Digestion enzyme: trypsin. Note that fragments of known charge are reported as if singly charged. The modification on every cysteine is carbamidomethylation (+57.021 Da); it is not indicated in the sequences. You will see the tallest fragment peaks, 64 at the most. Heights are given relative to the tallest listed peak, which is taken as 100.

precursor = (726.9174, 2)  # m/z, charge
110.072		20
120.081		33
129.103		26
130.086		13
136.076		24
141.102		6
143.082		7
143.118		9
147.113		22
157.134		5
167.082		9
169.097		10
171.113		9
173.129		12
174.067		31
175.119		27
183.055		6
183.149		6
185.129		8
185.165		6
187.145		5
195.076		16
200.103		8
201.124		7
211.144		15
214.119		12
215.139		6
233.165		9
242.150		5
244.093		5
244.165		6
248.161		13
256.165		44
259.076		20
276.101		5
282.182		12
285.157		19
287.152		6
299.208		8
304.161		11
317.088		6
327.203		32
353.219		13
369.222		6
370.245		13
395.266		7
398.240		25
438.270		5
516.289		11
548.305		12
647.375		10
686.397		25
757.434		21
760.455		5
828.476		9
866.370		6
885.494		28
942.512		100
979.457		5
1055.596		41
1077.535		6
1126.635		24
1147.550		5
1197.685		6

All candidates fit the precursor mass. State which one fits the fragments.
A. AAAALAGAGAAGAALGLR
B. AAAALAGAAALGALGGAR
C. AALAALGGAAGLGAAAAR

Answer: C
Matched fragment ions of the b and y series: 6 for A, 6 for B and 13 for C.

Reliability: 99%
Annotated peaks: 175.119 (y1), 516.289 (y6), 686.397 (y8), 757.434 (y9), 828.476 (y10), 885.494 (y11), 942.512 (y12), 1055.596 (y13), 1126.635 (y14), 143.082 (b2), 256.165 (b3), 327.203 (b4), 398.240 (b5), 647.375 (y16-NH3++), 299.208 (a4), 370.245 (a5), 143.118 (internal-LG-CO), 157.134 (internal-AL-CO), 171.113 (internal-LG), 185.129 (internal-AL), 200.103 (internal-GAA), 214.119 (internal-AAA), 242.150 (internal-ALG), 285.157 (internal-AAAA)